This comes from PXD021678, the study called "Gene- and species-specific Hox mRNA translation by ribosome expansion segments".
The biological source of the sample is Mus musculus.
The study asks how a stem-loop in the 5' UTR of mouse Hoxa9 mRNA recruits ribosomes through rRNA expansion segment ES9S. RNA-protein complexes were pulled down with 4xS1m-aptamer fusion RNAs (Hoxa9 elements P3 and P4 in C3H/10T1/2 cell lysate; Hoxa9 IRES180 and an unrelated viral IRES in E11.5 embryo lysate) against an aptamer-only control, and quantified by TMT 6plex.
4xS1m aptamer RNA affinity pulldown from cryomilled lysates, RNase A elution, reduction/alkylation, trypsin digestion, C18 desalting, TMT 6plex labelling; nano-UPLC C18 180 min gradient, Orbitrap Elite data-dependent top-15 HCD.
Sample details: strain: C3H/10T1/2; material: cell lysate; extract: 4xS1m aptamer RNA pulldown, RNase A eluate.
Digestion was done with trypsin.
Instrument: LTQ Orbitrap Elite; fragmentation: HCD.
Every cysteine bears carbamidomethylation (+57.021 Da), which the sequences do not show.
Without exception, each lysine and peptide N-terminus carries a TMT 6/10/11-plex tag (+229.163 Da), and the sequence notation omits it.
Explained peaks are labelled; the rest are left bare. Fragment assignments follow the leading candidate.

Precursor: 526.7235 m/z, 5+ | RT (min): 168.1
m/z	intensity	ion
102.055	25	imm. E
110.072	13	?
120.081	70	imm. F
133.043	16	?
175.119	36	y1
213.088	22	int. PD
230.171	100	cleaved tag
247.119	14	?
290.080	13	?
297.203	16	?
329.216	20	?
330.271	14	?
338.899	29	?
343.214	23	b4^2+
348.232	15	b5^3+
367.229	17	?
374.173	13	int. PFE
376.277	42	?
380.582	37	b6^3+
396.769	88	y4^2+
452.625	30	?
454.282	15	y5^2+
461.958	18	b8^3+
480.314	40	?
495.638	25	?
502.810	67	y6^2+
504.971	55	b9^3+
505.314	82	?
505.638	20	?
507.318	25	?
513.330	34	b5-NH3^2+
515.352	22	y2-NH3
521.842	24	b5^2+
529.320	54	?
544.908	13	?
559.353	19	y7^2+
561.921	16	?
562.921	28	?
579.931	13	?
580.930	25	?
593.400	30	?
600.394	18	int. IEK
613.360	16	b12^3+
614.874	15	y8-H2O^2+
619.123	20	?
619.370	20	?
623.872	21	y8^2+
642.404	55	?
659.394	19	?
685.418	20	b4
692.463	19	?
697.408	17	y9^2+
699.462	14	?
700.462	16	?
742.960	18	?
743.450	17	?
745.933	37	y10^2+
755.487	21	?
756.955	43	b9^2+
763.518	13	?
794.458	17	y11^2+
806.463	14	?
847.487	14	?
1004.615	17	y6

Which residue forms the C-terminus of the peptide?
R, that is, arginine.

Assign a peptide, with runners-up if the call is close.
RGIEKPPFELPDFIKR, secure, 99%

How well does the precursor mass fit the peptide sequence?
m/z calculated: 526.7218. Resulting error: +3.3 ppm.

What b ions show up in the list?
b4, b5, b6, b8, b9 and b12.

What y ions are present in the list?
y1, y4, y5, y6, y7, y8, y9, y10 and y11.